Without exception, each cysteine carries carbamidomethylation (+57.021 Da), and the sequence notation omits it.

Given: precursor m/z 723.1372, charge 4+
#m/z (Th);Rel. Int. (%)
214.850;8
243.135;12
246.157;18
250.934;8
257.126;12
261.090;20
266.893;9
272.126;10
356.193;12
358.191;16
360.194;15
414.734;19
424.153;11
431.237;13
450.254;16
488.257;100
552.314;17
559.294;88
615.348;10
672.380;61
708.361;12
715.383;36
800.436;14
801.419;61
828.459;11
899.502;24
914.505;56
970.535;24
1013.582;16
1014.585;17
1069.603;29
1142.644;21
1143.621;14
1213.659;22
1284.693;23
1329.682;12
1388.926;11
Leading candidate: VGAGAPVYLAAVMEYLAAEVLELAGNAAR
Est. probability: 99%
PTMs: none
Elemental formula: C130H209N33O39S
Calculated monoisotopic mass: 2888.5106 Da
Error: +3.1 ppm
Bond coverage: 18 of 28
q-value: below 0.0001
Observed mass: 2888.520 Da
Residues whose order the peaks leave open: V1-A5, P6-V7, M13-E14, Y15-L16, A18-E19, N26-A27, A28-R29
Labelled peaks: int LE (243.135), y2 (246.157), int NAA (257.126), int ME (261.090), int AAE (272.126), b5 (356.193), int PVY (360.194), int MEY (424.153), y4 (431.237), y5 (488.257), b7 (552.314), y6 (559.294), int PVYLAA (615.348), y7 (672.380), b8 (715.383), y8 (801.419), b9 (828.459), b10 (899.502), y9 (914.505), b11 (970.535), y10 (1013.582), y10 13C (1014.585), b12 (1069.603), y12 (1213.659), y13 (1284.693), b14 (1329.682)

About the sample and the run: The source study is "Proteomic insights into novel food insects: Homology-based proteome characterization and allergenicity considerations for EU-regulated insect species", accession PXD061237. Sample conditions: material: dried whole insect powder. The proteins had been digested by trypsin. Mass spectrometer: Q Exactive HF.